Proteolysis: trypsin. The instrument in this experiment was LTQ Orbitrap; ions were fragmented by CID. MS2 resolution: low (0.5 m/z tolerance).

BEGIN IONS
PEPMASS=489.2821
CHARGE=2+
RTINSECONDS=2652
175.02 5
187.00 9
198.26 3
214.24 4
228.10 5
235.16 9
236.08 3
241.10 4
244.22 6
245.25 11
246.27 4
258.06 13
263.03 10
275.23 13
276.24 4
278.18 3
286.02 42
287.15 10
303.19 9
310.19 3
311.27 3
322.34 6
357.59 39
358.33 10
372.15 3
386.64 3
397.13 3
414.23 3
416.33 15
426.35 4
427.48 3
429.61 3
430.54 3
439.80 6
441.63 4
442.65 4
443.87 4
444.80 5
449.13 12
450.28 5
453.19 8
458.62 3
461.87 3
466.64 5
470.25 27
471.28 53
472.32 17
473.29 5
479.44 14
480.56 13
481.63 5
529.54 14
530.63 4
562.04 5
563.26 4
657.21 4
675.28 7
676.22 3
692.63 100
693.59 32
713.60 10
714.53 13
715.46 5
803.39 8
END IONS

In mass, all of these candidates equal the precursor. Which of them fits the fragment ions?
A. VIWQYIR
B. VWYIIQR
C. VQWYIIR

Option B.

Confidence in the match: 0.99
Fragment assignments:
- 175.02: y1+
- 303.19: y2+
- 416.33: y3+
- 529.54: y4+
- 692.63: y5+
- 286.02: b2+
- 449.13: b3+
- 803.39: b6+
- 258.06: a2+
- 450.28: b3+ isotope
- 530.63: y4+ isotope
- 693.59: y5+ isotope